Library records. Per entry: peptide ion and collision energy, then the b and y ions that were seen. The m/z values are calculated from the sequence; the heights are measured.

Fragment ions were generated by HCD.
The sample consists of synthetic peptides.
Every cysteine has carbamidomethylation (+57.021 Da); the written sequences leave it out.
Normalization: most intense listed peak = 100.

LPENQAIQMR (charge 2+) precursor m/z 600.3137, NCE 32
175.119   16 <y1>, 211.144   12 <b2>, 306.159   7 <y2>, 340.187   5 <b3>, 434.218   19 <y3>
454.230   3 <b4>, 543.772   100 <y9++>, 547.302   22 <y4>, 618.339   33 <y5>, 653.325   4 <b6>
746.398   17 <y6>, 860.441   51 <y7>, 989.483   46 <y8>, 1086.536   17 <y9>

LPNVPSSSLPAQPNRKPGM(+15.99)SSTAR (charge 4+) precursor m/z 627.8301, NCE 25
211.144   2 <b2>, 325.187   6 <b3>, 424.255   20 <b4>, 439.895   2 <y12+++>, 538.611   12 <y15+++>
659.338   18 <y12++>, 663.337   2 <y19+++>, 695.688   100 <y20+++>, 723.368   2 <y13++>, 728.711   4 <y21+++>
766.725   4 <y22+++>, 782.404   2 <b8>, 807.412   18 <y15++>, 895.488   4 <b9>, 1043.029   4 <y20++>

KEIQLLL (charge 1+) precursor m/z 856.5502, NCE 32
258.145   30 <b2>, 371.229   52 <b3>, 499.287   37 <b4>, 612.372   84 <b5>, 725.456   100 <b6>

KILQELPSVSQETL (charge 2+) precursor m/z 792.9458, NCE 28
132.102   13 <y1>, 233.150   51 <y2>, 242.186   4 <b2>, 355.270   8 <b3>, 362.192   12 <y3>
411.758   2 <b7++>, 455.274   2 <b8++>, 483.329   6 <b4>, 490.251   6 <y4>, 504.808   5 <b9++>
548.324   6 <b10++>, 577.283   10 <y5>, 612.372   25 <b5>, 676.351   2 <y6>, 676.875   29 <b12++>
725.456   100 <b6>, 727.398   15 <b13++>, 763.383   1 <y7>, 822.508   5 <b7>, 860.436   54 <y8>
909.540   15 <b8>, 973.520   8 <y9>, 1008.609   62 <b9>, 1095.641   19 <b10>, 1223.699   12 <b11>
1352.742   11 <b12>

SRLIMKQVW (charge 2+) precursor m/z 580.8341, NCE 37
205.097   52 <y1>, 244.140   8 <b2>, 304.166   18 <y2>, 357.224   11 <b3>, 365.226   3 <b6++>
429.255   58 <b7++>, 470.309   27 <b4>, 478.789   24 <b8++>, 560.319   1 <y4>, 601.349   65 <b5>
729.444   100 <b6>, 857.503   31 <b7>, 956.571   5 <b8>

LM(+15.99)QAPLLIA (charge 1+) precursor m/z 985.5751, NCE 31
261.127   50 <b2>, 316.223   6 <y3>, 389.185   100 <b3>, 460.222   95 <b4>, 526.360   81 <y5>
557.275   15 <b5>, 597.397   9 <y6>, 670.359   28 <b6>, 783.443   52 <b7>, 896.527   21 <b8>

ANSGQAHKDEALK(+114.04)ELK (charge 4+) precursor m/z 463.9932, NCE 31
147.113   73 <y1>, 186.087   49 <b2>, 260.197   65 <y2>, 273.119   15 <b3>, 372.734   11 <y5++>
389.239   24 <y3>, 442.245   7 <y10+++>, 508.611   8 <y12+++>, 527.618   10 <y13+++>, 556.629   100 <y14+++>
569.620   11 <b15+++>, 594.335   12 <y9++>, 594.643   26 <y15+++>, 611.794   12 <b12++>, 631.377   63 <y4>
662.865   28 <y10++>, 698.383   50 <y11++>, 744.461   32 <y5>, 762.412   20 <y12++>, 790.923   33 <y13++>
815.499   10 <y6>, 834.439   19 <y14++>, 1059.568   11 <y8>

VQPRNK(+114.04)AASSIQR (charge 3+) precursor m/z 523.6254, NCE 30
228.134   9 <b2>, 503.294   1 <y4>, 590.326   4 <y5>, 661.363   5 <y6>, 671.371   100 <y11++>
732.400   2 <y7>, 735.400   3 <y12++>